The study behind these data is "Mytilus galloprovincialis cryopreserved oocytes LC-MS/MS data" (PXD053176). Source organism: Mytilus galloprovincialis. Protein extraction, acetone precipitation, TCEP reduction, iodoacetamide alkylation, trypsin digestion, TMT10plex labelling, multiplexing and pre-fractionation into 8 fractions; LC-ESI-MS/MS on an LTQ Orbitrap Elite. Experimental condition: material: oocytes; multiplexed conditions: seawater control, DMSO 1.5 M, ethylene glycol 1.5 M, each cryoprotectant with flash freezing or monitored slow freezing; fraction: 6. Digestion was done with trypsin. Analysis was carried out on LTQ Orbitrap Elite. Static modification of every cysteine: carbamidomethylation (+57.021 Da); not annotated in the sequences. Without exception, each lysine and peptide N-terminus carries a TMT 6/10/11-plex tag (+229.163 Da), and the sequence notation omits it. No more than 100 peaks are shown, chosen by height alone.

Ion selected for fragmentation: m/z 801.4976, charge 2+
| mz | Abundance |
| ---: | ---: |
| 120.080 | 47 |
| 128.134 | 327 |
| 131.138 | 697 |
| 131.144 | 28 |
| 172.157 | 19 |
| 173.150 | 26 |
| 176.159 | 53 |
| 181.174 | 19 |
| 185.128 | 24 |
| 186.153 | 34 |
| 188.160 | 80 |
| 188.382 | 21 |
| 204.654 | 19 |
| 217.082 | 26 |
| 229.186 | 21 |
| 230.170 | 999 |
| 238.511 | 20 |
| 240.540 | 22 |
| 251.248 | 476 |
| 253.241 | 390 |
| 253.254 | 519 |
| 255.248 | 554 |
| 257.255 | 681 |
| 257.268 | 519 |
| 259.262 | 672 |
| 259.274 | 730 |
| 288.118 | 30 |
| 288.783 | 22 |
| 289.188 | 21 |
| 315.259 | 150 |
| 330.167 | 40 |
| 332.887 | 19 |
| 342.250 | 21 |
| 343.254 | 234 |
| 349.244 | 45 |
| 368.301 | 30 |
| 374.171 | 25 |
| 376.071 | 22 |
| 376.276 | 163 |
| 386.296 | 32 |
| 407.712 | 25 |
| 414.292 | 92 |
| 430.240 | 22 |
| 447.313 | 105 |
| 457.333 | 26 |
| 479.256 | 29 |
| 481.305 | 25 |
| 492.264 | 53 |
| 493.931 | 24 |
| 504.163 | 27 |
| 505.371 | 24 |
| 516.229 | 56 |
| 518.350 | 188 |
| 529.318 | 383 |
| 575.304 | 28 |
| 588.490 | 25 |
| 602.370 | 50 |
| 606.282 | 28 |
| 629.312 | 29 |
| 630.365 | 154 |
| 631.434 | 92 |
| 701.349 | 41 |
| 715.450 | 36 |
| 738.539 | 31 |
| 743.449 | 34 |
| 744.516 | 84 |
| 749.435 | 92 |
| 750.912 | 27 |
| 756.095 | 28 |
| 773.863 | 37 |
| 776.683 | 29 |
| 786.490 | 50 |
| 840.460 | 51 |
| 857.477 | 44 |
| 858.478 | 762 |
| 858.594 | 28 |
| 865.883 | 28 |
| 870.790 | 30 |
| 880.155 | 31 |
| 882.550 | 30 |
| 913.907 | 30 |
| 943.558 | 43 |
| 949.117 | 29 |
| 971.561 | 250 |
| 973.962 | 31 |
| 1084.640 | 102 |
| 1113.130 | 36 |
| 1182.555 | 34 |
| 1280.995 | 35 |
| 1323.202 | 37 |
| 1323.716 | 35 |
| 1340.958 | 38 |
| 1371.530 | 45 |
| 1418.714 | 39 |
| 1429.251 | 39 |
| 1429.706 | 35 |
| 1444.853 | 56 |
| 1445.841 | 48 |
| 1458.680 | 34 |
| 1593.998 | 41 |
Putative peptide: LADTLDIIAAK (high)
PTMs: only the fixed ones | Monoisotopic mass: 1600.9806 Da | Explained intensity: 43% | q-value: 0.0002 | Protein match: Uncharacterized protein (MGAL_10B063494, A0A8B6GCT2) | Location: 282-292 | Neutral mass: 1600.981 Da
Annotated peaks: 128.134 reporter ion, 131.138 reporter ion, 131.144 reporter ion, 230.170 whole tag, 288.118 ADT internal, 315.259 a1, 330.167 DTL internal, 343.254 b1, 376.276 y1, 386.296 a2, 414.292 b2, 447.313 y2, 518.350 y3, 529.318 b3, 602.370 a4, 630.365 b4, 631.434 y4, 715.450 a5, 743.449 b5, 744.516 y5, 840.460 b6-H2O, 858.478 b6, 971.561 b7, 1084.640 b8